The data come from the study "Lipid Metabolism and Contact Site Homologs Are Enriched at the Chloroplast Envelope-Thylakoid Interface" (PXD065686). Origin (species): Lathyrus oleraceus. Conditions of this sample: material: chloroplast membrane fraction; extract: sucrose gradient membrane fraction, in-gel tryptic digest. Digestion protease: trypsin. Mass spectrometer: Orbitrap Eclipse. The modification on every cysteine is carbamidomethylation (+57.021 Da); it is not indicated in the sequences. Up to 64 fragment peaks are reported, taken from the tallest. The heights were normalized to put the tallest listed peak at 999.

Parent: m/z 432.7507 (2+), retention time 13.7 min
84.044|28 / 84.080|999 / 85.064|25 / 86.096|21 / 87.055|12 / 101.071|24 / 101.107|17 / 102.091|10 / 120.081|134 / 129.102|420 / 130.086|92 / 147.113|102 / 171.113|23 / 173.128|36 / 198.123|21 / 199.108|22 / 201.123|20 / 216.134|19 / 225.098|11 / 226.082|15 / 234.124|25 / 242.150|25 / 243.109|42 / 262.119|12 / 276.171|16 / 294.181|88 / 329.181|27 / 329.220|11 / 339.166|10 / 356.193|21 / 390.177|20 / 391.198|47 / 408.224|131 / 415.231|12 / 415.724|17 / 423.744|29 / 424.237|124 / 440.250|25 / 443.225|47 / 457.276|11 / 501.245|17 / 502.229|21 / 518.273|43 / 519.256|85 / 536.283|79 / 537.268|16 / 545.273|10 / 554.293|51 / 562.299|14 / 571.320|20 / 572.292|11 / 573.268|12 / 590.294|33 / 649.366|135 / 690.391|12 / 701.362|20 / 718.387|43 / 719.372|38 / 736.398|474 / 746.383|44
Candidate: KSLQNFK
Certainty: 99%
PTMs: none; Chemical formula: C39H65N11O11; Monoisotopic mass: 863.4865 Da; Mass error: +0.4 ppm; Explained intensity: 92%; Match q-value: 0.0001; Precursor neutral mass: 863.487 Da; Order not fixed by the main ion series: none
Peak labels:
- 147.113: y1
- 294.181: y2
- 408.224: y3
- 536.283: y4
- 649.366: y5
- 736.398: y6
- 216.134: b2
- 329.220: b3
- 457.276: b4
- 571.320: b5
- 718.387: b6
- 129.102: y1-H2O
- 130.086: y1-NH3
- 276.171: y2-H2O
- 391.198: y3-NH3
- 518.273: y4-H2O
- 519.256: y4-NH3
- 719.372: y6-NH3
- 198.123: b2-H2O
- 199.108: b2-NH3
- 440.250: b4-NH3
- 554.293: b5-NH3
- 701.362: b6-NH3
- 101.107: a1
- 690.391: a6
- 423.744: p-H2O 2+
- 424.237: p-NH3 2+
- 173.128: internal SL-CO
- 201.123: internal SL
- 234.124: internal NF-CO
- 242.150: internal LQ
- 243.109: internal QN
- 262.119: internal NF
- 329.181: internal SLQ
- 356.193: internal LQN
- 390.177: internal QNF
- 443.225: internal SLQN
- 84.044: immonium Q-NH3
- 84.080: immonium K-NH3
- 86.096: immonium L/I
- 87.055: immonium N
- 101.071: immonium Q
- 120.081: immonium F